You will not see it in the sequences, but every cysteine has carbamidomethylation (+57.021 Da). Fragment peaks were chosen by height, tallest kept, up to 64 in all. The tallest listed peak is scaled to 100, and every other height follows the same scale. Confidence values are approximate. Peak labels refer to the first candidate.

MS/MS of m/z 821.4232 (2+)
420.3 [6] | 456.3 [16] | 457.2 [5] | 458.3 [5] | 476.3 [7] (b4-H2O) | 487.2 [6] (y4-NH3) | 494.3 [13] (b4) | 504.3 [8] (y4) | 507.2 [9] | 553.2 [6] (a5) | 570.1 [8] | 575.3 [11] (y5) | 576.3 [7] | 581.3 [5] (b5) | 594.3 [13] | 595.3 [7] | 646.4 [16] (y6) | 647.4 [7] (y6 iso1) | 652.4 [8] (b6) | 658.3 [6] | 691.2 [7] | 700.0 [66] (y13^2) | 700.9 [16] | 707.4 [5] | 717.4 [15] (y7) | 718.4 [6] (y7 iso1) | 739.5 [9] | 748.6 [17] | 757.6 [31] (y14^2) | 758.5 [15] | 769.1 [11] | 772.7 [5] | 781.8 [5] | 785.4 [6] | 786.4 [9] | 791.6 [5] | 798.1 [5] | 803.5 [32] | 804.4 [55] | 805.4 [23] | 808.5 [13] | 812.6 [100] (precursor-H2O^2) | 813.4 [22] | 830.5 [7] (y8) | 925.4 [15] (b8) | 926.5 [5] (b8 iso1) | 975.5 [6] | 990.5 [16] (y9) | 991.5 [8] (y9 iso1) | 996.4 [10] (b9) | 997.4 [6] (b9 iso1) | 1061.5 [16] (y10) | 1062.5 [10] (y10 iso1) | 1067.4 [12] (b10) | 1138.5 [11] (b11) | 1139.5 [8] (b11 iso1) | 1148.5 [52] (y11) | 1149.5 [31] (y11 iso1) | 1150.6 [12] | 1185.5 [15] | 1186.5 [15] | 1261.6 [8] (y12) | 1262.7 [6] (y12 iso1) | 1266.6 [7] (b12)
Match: KDHISACIAAAQQTK
Posterior probability: 0.99
Other possibilities: none close
Theoretical neutral mass: 1640.8304 Da
Precursor error: +0.9 ppm
Explained intensity: 58%

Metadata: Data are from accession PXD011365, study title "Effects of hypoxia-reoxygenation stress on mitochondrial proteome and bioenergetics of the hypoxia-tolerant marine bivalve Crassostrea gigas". Sample species: Magallana gigas. Recorded for this sample: material: gill mitochondria; extract: phosphoprotein-enriched mitochondrial proteins. Protease: trypsin. Fragments were measured at unit resolution, so match them within 0.5 m/z.